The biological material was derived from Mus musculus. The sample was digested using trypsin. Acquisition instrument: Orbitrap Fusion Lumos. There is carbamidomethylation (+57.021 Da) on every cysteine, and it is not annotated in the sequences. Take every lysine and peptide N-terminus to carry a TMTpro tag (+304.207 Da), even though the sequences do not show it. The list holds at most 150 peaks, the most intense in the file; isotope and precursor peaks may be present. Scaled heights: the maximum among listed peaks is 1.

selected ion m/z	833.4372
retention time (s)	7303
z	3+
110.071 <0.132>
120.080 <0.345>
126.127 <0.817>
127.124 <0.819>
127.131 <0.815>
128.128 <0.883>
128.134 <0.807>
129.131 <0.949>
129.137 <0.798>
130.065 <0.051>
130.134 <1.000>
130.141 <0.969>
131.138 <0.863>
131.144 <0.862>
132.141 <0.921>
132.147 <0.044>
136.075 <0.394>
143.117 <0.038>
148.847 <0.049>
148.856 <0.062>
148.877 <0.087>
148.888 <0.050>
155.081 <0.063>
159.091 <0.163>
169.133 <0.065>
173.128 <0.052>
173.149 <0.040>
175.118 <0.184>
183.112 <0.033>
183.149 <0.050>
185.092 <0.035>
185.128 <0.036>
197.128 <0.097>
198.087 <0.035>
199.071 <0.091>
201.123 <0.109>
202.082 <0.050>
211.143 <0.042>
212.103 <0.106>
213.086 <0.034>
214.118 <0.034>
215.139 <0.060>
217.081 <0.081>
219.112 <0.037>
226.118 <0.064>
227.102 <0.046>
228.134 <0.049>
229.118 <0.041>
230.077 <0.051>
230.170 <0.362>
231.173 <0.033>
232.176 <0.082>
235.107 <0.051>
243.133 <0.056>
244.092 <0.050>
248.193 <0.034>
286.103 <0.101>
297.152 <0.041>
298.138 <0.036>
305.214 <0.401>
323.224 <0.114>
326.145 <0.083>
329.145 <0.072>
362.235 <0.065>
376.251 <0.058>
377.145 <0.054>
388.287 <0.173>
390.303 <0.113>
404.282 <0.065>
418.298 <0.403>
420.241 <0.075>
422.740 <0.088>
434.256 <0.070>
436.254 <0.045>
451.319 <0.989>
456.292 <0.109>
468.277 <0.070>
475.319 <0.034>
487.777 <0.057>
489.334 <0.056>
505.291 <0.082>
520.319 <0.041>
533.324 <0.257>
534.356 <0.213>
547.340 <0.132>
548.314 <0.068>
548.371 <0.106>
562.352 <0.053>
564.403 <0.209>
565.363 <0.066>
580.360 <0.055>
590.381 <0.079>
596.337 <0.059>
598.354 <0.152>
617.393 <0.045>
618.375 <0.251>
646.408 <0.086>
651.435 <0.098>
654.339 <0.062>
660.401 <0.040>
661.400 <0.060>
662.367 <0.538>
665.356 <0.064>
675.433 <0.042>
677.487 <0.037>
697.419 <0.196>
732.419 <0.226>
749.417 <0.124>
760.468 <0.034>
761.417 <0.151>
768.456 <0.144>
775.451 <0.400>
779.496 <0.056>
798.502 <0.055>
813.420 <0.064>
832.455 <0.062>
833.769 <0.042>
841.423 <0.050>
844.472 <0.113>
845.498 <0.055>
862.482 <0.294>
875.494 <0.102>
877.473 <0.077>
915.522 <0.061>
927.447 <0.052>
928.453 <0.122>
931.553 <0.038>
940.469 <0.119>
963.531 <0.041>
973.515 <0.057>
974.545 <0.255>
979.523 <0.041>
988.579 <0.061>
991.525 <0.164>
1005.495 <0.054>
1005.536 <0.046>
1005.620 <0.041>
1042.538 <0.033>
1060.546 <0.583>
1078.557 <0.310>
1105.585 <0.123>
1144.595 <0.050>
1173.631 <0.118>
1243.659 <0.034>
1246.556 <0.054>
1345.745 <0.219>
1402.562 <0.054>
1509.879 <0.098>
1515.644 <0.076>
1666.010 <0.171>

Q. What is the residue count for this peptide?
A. Residue count: 16.

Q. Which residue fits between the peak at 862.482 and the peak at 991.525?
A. Spacing 129.043 -> glutamate (E), residue mass 129.043.

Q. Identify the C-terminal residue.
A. Lysine (K)

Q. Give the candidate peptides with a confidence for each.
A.
#1 LEDLSESIVNDFAYM[Oxidation]K (near certain, 99%)

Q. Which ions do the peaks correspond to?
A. 451.319 y1 +K; 598.354 y2 +M[Oxidation]; 761.417 y3 +Y; 979.523 y5 +FA; 654.339 y8 2+ +VND; 418.298 b1 +L; 547.340 b2 +E; 662.367 b3 +D; 775.451 b4 +L; 862.482 b5 +S; 991.525 b6 +E; 1078.557 b7 +S; 534.356 y2-CH4SO; 697.419 y3-CH4SO; 768.456 y4-CH4SO; 915.522 y5-CH4SO; 1144.595 y7-CH4SO; 1243.659 y8-CH4SO; 844.472 b5-H2O; 973.515 b6-H2O; 1060.546 b7-H2O; 1173.631 b8-H2O; 390.303 a1; 963.531 a6; 329.145 internal VND; 377.145 internal NDF; 120.080 imm(F); 136.075 imm(Y); 305.214 whole tag; 126.127 reporter ion; 127.124 reporter ion; 127.131 reporter ion; 128.128 reporter ion; 128.134 reporter ion; 129.131 reporter ion; 129.137 reporter ion; 130.134 reporter ion; 130.141 reporter ion; 131.138 reporter ion; 131.144 reporter ion; 132.141 reporter ion; 132.147 reporter ion
Probable second peptide in the scan: IAQDLEMYGVNYFSIK (3+, m/z 833.79): 489.334 b2; 564.403 y2; 617.393 b3; 651.435 y3; 732.419 b4; 798.502 y4; 845.498 b5; 974.545 b6; 1105.585 b7